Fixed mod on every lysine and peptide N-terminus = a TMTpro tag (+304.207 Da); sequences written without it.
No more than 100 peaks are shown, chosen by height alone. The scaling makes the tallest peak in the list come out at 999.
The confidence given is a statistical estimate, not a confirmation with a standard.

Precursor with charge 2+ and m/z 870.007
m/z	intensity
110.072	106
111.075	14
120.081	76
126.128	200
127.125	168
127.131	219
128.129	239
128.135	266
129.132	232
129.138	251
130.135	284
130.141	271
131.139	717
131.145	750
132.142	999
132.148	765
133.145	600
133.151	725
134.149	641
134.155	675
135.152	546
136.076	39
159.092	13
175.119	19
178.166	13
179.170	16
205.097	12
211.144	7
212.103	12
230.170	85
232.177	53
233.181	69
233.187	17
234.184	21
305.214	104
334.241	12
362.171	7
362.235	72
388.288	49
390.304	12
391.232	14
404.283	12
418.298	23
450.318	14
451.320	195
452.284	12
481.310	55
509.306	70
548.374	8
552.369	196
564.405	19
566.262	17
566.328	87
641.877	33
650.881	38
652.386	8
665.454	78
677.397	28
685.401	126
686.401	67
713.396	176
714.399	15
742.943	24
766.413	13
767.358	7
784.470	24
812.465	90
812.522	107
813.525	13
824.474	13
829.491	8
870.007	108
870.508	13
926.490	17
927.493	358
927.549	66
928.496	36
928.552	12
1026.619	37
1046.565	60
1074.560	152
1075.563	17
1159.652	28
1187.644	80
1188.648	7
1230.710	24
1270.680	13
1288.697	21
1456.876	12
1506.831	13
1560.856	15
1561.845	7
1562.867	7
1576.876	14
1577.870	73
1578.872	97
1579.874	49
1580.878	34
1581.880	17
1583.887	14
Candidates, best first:
  GFGFVDFITK, 99%
PTMs: only the fixed ones
Elemental formula: C72[13C]14H129N13[15N]4O20
Calculated mass: 1737.9951 Da
Bonds covered: 9 of 9
Protein: Probable RNA-binding protein 19 (Rbm19, Q8R3C6)
Position in protein: 867-876
Neutral mass: 1737.999 Da
Order not fixed by the main ion series: none
Peak labels:
* 120.08 = imm F
* 126.13 = reporter ion
* 127.13 = reporter ion
* 127.13 = reporter ion
* 128.13 = reporter ion
* 128.14 = reporter ion
* 129.13 = reporter ion
* 129.14 = reporter ion
* 130.14 = reporter ion
* 130.14 = reporter ion
* 131.14 = reporter ion
* 131.15 = reporter ion
* 132.14 = reporter ion
* 132.15 = reporter ion
* 133.15 = reporter ion
* 133.15 = reporter ion
* 134.15 = reporter ion
* 134.16 = reporter ion
* 135.15 = reporter ion
* 205.10 = int. FG
* 305.21 = tag ion
* 334.24 = a(1)
* 362.17 = int. FVD
* 362.24 = b(1)
* 451.32 = y(1)
* 481.31 = a(2)
* 509.31 = b(2)
* 552.37 = y(2)
* 566.33 = b(3)
* 665.45 = y(3)
* 685.40 = a(4)
* 686.40 = a(4) M+1
* 713.40 = b(4)
* 714.40 = b(4) M+1
* 784.47 = a(5)
* 812.47 = b(5)
* 812.52 = y(4)
* 813.53 = y(4) M+1
* 870.01 = parent(2+)
* 870.51 = parent(2+) M+1
* 927.49 = b(6)
* 927.55 = y(5)
* 928.50 = b(6) M+1
* 928.55 = y(5) M+1
* 1026.62 = y(6)
* 1046.57 = a(7)
* 1074.56 = b(7)
* 1075.56 = b(7) M+1
* 1159.65 = a(8)
* 1187.64 = b(8)
* 1188.65 = b(8) M+1
* 1230.71 = y(8)
* 1270.68 = b(9)-18
* 1288.70 = b(9)

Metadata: The material is from Mus musculus. Protease: trypsin. Fragmentation was carried out by HCD, with Orbitrap Exploris 480 as the instrument.